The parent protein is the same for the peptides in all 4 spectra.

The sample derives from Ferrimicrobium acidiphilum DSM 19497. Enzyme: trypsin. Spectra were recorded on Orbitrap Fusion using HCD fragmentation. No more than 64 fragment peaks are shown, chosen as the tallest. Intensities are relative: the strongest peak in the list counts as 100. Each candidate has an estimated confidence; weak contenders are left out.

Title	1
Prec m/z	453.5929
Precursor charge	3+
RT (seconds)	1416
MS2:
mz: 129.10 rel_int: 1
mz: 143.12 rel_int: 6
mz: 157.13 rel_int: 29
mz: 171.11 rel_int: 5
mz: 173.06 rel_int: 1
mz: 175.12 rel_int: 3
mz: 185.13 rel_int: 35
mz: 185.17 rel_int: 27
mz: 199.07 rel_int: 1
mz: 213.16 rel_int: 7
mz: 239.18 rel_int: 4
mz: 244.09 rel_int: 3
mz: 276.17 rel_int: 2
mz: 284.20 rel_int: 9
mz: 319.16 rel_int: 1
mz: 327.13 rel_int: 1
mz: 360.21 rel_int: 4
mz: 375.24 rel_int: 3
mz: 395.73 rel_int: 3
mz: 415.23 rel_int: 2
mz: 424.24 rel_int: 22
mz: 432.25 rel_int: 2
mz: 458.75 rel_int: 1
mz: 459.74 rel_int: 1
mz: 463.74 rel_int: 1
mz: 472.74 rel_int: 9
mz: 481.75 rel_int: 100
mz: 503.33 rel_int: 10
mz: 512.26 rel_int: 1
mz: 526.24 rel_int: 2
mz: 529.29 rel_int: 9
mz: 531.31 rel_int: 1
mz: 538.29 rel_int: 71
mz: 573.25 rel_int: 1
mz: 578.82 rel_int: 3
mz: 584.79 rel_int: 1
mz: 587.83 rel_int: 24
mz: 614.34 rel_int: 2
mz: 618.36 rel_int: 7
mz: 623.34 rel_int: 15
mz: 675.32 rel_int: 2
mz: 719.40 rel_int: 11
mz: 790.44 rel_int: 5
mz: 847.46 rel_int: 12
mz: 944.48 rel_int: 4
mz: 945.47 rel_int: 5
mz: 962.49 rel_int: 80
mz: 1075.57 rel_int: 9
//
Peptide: LAVIN(deam)GATDKVTR
ID confidence: confident, 99%
Peak annotations: {"143.12": "internal AV-CO", "157.13": "a2", "171.11": "internal AV", "173.06": "internal N(deam)G", "175.12": "y1", "185.13": "b2", "185.17": "internal VI-CO", "213.16": "internal VI", "244.09": "internal N(deam)GA", "276.17": "y2", "284.20": "b3", "360.21": "y6(2+)", "375.24": "y3", "395.73": "y7(2+)", "415.23": "y8-H2O(2+)", "424.24": "y8(2+)", "472.74": "y9-H2O(2+)", "481.75": "y9(2+)", "503.33": "y4", "529.29": "y10-H2O(2+)", "538.29": "y10(2+)", "578.82": "y11-H2O(2+)", "587.83": "y11(2+)", "614.34": "y12-H2O(2+)", "618.36": "y5", "623.34": "y12(2+)", "719.40": "y6", "790.44": "y7", "847.46": "y8", "944.48": "y9-H2O", "945.47": "y9-NH3", "962.49": "y9", "1075.57": "y10"}

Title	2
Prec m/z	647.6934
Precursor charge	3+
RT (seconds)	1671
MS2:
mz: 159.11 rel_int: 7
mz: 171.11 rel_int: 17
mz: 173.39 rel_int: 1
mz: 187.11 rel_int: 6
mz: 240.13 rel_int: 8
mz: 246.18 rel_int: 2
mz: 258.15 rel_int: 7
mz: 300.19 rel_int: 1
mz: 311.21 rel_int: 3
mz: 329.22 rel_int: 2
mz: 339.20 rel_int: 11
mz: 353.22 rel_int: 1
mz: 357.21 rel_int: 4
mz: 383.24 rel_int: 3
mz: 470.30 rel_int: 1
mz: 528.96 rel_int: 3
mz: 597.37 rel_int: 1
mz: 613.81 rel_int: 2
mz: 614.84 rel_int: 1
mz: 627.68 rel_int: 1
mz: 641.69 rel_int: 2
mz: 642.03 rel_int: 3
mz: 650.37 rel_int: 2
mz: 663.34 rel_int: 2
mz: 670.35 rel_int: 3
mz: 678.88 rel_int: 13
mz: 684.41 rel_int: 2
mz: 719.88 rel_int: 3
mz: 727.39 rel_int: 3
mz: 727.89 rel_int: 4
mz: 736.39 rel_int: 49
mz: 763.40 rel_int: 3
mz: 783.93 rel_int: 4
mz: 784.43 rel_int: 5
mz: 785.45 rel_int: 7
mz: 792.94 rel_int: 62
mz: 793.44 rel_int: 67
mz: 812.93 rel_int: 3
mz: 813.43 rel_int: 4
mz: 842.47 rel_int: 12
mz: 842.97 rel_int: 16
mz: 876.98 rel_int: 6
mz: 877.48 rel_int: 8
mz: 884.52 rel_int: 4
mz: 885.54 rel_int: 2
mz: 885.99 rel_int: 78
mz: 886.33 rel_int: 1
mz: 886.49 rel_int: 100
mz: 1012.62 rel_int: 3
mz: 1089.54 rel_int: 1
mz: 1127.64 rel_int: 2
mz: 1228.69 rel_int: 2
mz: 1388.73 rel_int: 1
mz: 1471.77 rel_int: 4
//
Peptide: AVSVIN(deam)GATDKVTSTLHVK
ID confidence: confident, 99%
Peak annotations: {"159.11": "internal VS-CO", "171.11": "b2", "187.11": "internal VS", "240.13": "b3-H2O", "246.18": "y2", "258.15": "b3", "300.19": "internal SVI", "329.22": "a4", "339.20": "b4-H2O", "357.21": "b4", "383.24": "y3", "470.30": "b5", "597.37": "y5", "614.84": "y11(2+)", "641.69": "precursor-H2O(3+)", "642.03": "precursor-NH3(3+)", "650.37": "y12(2+)", "678.88": "y13(2+)", "684.41": "y6", "727.39": "y14-H2O(2+)", "727.89": "y14-H2O(2+)+i", "736.39": "y14(2+)", "783.93": "y15-H2O(2+)", "784.43": "y15-H2O(2+)+i", "785.45": "y7", "792.94": "y15(2+)", "793.44": "y15(2+)+i", "842.47": "y16(2+)", "842.97": "y16(2+)+i", "876.98": "y17-H2O(2+)", "877.48": "y17-H2O(2+)+i", "884.52": "y8", "885.99": "y17(2+)", "886.49": "y17(2+)+i", "1012.62": "y9", "1127.64": "y10", "1228.69": "y11", "1471.77": "y14"}

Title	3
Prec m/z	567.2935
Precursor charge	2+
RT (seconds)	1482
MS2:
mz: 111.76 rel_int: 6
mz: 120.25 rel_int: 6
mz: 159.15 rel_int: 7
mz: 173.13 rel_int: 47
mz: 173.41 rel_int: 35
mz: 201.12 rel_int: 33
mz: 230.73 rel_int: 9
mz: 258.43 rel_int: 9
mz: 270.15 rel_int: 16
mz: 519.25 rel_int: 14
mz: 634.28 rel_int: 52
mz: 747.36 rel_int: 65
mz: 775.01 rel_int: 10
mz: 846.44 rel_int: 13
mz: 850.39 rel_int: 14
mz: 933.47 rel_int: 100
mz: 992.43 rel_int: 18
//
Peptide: TVSVIN(deam)GATDR
ID confidence: confident, 99%
Peak annotations: {"173.13": "a2", "201.12": "b2", "270.15": "b3-H2O", "519.25": "y5", "634.28": "y6", "747.36": "y7", "846.44": "y8", "933.47": "y9"}

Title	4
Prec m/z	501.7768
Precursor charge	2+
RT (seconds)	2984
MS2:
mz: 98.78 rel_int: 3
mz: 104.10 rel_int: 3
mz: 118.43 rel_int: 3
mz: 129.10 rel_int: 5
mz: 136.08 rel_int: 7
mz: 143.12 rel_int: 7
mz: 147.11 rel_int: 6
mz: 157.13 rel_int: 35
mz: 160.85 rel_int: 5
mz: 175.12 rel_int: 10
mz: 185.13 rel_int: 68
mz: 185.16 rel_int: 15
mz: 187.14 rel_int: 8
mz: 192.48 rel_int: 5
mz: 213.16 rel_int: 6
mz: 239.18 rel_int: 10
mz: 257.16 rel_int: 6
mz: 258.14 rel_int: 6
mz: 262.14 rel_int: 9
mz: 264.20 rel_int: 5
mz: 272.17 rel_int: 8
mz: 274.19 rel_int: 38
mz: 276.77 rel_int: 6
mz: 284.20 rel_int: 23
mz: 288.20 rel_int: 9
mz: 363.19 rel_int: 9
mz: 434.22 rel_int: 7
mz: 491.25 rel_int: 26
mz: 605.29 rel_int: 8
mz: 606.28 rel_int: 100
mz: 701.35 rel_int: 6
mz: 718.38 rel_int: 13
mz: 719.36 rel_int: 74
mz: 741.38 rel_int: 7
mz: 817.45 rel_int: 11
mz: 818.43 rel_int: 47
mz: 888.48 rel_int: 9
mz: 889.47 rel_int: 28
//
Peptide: LAVIN(deam)GATDK
ID confidence: confident, 99%
Peak annotations: {"129.10": "y1-H2O", "147.11": "y1", "157.13": "a2", "185.13": "b2", "185.16": "internal VI-CO", "213.16": "internal VI", "262.14": "y2", "284.20": "b3", "363.19": "y3", "434.22": "y4", "491.25": "y5", "606.28": "y6", "701.35": "y7-H2O", "719.36": "y7", "818.43": "y8", "889.47": "y9"}

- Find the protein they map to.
  YncE family protein (FEAC_11740, A0A0D8FUT1).

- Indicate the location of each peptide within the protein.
  TVSVINGATDR (119-129), LAVINGATDK (213-222), LAVINGATDKVTR (213-225), AVSVINGATDKVTSTLHVK (289-307).

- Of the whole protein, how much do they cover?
  Sequence coverage: 43/392 residues, 11%.